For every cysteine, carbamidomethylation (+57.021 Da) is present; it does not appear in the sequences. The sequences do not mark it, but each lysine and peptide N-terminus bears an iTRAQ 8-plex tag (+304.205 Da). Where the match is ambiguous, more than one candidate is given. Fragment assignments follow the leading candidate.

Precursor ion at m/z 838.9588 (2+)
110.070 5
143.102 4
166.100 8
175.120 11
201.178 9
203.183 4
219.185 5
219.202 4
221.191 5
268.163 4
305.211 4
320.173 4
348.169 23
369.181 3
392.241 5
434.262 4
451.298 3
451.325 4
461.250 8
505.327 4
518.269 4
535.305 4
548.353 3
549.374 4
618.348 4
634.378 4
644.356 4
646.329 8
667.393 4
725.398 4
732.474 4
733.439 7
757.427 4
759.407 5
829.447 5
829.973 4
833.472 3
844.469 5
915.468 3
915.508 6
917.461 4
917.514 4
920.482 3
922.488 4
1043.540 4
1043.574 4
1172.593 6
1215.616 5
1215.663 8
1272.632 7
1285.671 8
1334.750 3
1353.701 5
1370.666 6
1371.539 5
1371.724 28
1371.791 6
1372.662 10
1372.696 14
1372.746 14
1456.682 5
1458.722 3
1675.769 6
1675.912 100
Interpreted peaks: 175.120 is y1, 757.427 is y7, 844.469 is y8, 1043.540 is y10, 1172.593 is y11, 1285.671 is y12, 392.241 is b1, 505.327 is b2, 634.378 is b3, 833.472 is b5, 920.482 is b6, 305.211 is intact tag
Candidates: {"SLEQASLSPLGDR": 0.90}
Elemental formula: C64[13C]7H121N20[15N]O25 | Calculated mass: 1675.9048 Da | Backbone bonds with an ion: 6 of 12 | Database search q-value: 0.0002 | Source protein: PH domain-containing protein (IPCEF1, A0ABI7XFH3)

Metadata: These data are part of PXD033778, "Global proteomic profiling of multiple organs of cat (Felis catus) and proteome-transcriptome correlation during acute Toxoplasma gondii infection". Sample: Felis catus. Experimental condition: time: 7 days post-infection. Digestion of the proteins employed trypsin. The measurements were made on TripleTOF 5600.